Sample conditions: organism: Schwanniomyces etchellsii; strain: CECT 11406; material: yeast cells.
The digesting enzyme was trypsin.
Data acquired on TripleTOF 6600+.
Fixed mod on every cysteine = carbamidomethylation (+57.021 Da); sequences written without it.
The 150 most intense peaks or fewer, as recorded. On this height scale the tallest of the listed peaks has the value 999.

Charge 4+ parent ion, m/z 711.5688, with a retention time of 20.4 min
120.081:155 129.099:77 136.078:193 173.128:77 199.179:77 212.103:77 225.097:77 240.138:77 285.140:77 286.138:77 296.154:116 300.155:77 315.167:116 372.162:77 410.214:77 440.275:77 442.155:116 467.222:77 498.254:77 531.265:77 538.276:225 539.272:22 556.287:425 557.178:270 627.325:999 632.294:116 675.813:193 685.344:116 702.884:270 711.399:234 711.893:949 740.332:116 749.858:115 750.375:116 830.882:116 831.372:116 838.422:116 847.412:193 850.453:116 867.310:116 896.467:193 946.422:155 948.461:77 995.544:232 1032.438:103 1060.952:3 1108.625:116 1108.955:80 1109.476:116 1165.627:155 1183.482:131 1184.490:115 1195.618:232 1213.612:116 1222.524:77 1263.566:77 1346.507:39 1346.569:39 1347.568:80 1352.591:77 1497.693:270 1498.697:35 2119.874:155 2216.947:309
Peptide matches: {"FHSLAAPGGDDDYFSSDLTYEDHRK": "firm"}
Mass error: -0.3 ppm
Explained intensity: 47%
Backbone bonds with an ion: 14 of 24
Stretches of unproven order: F1-H2, L4-A5, S16-D17, Y20-D22, H23-K25
Fragment assignments:
b6: 627.325
b5: 556.287
y19: 2216.947
y12: 1497.693
b5-H2O: 538.276
imm Y: 136.078
y11 2+: 675.813
y6: 847.412
imm F: 120.081
y18: 2119.874
b12: 1183.482
int PGGDD: 442.155
y10 2+: 632.294
y12-H2O 2+: 740.332
y13 2+: 830.882
b9: 838.422
b12 isotope: 1184.490
int PGG: 212.103
int HS: 225.097
b2: 285.140
b3: 372.162
y3: 440.275
y8 2+: 531.265
y7: 948.461
b13: 1346.569
y12 isotope: 1498.697
Probable second peptide in the scan: EKGLVADVLYTSK (2+, m/z 711.89): b3 315.167, y4 498.254, y8 896.467, y9 995.544, y10 1108.625